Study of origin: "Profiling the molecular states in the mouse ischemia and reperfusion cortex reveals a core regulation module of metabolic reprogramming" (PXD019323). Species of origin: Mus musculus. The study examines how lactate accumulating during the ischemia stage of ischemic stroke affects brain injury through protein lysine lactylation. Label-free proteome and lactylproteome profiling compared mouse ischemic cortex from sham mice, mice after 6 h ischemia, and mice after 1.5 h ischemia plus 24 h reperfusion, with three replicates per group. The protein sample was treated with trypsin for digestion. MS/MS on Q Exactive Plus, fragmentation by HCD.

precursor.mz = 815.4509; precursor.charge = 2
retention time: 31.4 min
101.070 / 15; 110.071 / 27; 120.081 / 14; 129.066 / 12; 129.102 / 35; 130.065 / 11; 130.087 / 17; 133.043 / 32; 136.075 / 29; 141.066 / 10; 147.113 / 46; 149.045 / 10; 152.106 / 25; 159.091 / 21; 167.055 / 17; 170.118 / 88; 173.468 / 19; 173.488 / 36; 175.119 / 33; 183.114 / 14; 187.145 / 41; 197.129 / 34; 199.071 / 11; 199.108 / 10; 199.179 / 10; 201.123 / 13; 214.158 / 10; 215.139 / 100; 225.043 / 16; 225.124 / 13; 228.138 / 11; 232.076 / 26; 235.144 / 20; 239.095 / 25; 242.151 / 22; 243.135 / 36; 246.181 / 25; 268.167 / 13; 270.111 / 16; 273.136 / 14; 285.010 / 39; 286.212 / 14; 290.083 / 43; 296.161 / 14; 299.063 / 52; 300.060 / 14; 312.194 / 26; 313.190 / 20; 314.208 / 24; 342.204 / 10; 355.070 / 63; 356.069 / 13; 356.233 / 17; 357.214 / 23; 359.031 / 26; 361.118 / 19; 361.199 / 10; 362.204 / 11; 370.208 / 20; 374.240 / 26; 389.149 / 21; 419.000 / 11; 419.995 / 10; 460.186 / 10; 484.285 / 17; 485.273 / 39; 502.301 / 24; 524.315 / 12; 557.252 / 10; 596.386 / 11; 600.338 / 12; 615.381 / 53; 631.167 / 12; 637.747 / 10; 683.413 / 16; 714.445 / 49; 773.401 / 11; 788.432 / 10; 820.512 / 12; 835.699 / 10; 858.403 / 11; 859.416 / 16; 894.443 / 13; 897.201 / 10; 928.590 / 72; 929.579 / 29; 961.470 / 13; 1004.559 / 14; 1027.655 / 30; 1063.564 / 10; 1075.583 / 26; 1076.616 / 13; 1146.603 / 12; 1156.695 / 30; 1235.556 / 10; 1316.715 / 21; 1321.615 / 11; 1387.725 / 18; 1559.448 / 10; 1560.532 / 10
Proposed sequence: ELAC(cam)EVK(hib)VLQQVK
Match confidence: probable, 90%
Modified residues: carbamidomethylation on C4 and hydroxyisobutyrylation on K7
Monoisotopic mass: 1628.8807 Da
Precursor error: +4.0 ppm
Explained intensity: 36%
Cleavages seen: 11 of 12
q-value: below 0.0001
Precursor neutral mass: 1628.887 Da
Order taken from the database: E1-L2
Fragment matches:
215.139	a2
928.590	y7
615.381	y5
714.445	y6
147.113	y1
485.273	y4-17
243.135	b2
129.102	y1-18
133.043	immonium C(cam)
1156.695	y9
1027.655	y8
374.240	y3
246.181	y2
502.301	y4
357.214	y3-17
389.149	int. C(cam)EV
1316.715	y10
370.208	int. LQQ
361.118	int. AC(cam)E
130.087	y1-17
484.285	y4-18
101.070	immonium Q
296.161	b3-18
225.124	b2-18
460.186	int. AC(cam)EV